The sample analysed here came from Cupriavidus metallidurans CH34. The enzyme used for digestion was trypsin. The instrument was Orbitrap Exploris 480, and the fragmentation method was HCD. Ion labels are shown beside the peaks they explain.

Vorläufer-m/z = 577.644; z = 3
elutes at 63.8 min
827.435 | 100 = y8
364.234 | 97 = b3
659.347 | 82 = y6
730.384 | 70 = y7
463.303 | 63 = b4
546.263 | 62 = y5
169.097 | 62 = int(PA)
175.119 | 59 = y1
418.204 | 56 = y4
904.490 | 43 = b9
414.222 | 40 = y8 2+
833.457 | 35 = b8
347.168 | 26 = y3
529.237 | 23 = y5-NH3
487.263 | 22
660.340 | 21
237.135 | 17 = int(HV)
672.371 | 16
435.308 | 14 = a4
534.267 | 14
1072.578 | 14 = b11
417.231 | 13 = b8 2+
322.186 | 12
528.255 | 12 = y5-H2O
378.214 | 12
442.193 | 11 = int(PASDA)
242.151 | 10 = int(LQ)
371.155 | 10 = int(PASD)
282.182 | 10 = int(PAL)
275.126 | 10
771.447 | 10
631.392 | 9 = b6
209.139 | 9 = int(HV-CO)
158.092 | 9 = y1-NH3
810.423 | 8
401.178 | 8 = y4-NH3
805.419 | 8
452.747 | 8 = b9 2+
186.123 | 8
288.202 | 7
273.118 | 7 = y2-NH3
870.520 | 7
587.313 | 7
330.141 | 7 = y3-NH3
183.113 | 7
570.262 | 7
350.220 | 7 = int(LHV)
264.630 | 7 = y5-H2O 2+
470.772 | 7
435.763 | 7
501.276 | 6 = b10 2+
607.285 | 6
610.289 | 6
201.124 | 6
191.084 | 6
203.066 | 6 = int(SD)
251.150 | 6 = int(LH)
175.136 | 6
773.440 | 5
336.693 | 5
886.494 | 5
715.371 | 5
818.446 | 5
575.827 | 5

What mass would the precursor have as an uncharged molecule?
From (m/z − 1.00728) × 3 we get 1729.910 Da.

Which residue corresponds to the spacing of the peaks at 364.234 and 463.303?
Here the gap is 99.069, a match for valine (V) with its residue mass of 99.068.

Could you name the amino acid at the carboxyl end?
It is arginine (R).

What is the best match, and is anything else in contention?
ILHVPASDAPALQAGDR - 0.99

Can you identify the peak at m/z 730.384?
m/z 730.384 = y7; the last 7 residues (ALQAGDR), charge 1+.

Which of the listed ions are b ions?
b3, b4, b6, b8, b9, b10 and b11.

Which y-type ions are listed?
y1, y3, y4, y5, y6, y7 and y8.